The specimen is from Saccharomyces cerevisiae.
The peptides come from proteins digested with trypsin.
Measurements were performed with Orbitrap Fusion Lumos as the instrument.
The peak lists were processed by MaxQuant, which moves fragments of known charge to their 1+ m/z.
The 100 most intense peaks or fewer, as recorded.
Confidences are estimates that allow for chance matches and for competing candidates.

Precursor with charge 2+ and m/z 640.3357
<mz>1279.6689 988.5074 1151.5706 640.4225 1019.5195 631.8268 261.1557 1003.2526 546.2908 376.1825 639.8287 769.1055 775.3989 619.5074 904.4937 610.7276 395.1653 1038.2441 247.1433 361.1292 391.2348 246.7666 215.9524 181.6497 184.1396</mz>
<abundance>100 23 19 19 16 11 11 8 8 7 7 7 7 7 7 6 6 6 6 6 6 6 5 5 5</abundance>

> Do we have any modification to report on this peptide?
No, none.

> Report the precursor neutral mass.
First m/z − 1.00728, then × 2: 1278.657 Da.

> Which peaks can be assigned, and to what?
261.16	y2
376.18	y3
546.29	y5
775.40	y7
988.51	y9
1151.57	y10
391.23	b3
904.49	b8
1019.52	b9
631.83	parent-NH3++
1279.67	parent

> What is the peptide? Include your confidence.
KYVNTQGIDNK
How sure: firm, 99%

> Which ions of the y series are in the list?
y2, y3, y5, y7, y9 and y10.

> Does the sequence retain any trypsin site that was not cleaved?
The missed-cleavage count is 1, with no cut after K1.

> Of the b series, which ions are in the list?
b3, b8 and b9.